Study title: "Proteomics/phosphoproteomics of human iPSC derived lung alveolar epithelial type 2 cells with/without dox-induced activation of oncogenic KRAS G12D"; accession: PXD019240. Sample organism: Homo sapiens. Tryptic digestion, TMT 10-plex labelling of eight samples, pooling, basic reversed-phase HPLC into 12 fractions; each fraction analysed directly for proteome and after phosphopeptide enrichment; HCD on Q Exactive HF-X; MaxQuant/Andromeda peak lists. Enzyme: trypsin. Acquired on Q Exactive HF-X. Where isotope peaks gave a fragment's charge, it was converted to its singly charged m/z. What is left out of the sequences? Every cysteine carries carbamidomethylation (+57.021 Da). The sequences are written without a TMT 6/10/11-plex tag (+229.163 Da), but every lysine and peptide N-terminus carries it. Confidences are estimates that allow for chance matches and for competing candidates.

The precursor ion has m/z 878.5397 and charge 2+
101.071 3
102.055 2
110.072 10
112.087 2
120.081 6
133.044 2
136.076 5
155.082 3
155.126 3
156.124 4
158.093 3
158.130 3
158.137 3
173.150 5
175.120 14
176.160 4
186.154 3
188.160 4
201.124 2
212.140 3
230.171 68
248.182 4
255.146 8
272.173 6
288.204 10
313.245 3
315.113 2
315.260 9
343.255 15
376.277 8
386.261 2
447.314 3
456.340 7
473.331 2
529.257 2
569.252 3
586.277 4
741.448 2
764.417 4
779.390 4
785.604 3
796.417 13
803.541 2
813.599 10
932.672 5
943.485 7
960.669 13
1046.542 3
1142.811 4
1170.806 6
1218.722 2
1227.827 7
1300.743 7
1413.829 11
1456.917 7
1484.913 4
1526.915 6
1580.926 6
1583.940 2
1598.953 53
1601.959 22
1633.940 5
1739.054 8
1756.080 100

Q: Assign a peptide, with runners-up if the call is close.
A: LLKFPLGPCPR
Conf.: firm, 99%

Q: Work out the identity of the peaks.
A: 112.087 immonium R-NH3 | 120.081 immonium F | 133.044 immonium C(cam) | 158.093 y1-NH3 | 175.120 y1 | 230.171 intact tag | 255.146 y2-NH3 | 272.173 y2 | 315.113 int. GPC | 315.260 a1 | 343.255 b1 | 456.340 b2 | 529.257 y4 | 569.252 y5-NH3 | 586.277 y5 | 779.390 y7-NH3 | 785.604 a3 | 796.417 y7 | 813.599 b3 | 932.672 a4 | 943.485 y8 | 960.669 b4 | 1142.811 a6 | 1170.806 b6 | 1227.827 b7 | 1300.743 y9 | 1413.829 y10 | 1456.917 a9 | 1484.913 b9 | 1756.080 p